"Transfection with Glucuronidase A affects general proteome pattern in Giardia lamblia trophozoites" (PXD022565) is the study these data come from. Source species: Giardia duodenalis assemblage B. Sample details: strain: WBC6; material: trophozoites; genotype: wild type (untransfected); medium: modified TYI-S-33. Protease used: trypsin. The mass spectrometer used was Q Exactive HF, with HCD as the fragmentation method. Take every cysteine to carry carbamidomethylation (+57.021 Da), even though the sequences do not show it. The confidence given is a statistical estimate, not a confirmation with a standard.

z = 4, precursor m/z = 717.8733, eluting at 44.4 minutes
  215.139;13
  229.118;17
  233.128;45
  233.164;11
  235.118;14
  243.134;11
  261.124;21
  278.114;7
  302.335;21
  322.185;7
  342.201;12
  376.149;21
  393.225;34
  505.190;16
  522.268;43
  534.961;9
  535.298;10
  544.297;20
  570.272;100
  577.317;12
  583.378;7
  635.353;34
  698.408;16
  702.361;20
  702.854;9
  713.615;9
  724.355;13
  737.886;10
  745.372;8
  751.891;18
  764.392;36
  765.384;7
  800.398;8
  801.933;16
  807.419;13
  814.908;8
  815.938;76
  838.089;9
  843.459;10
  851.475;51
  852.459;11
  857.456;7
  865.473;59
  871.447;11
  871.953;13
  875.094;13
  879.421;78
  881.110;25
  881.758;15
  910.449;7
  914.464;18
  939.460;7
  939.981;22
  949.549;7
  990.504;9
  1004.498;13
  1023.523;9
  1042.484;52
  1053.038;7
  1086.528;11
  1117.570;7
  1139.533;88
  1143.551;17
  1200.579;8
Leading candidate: KVELIDYEHLRPHVPYDEIEAFR
Estimated confidence: 99%
PTMs: none
Chemical formula: C132H198N34O38
Matched intensity: 79%
Cleavages seen: 18 of 22
Neutral mass: 2867.464 Da
Stretches of unproven order: K1-V2, R11-H13, F22-R23
Peak assignments:
- 322.185: y2
- 393.225: y3
- 522.268: y4
- 635.353: y5
- 764.392: y6
- 879.421: y7
- 1042.484: y8
- 1139.533: y9
- 570.272: y9++
- 814.908: y13++
- 871.447: y14++
- 939.981: y15++
- 1004.498: y16++
- 724.355: y17+++
- 1143.551: y18++
- 800.398: y19+++
- 838.089: y20+++
- 881.110: y21+++
- 583.378: b5
- 698.408: b6
- 990.504: b8
- 815.938: b13++
- 544.297: b13+++
- 865.473: b14++
- 577.317: b14+++
- 1053.038: b17++
- 702.361: b17+++
- 1117.570: b18++
- 745.372: b18+++
- 843.459: b7-H2O
- 807.419: b13-NH3++
- 713.615: prec-NH3++++
- 215.139: internal EL-CO
- 229.118: internal VE
- 233.128: internal PY-CO
- 235.118: internal PH
- 243.134: internal EL
- 261.124: internal PY
- 342.201: internal VEL
- 376.149: internal PYD
- 505.190: internal PYDE
- 871.953: y14++ isotope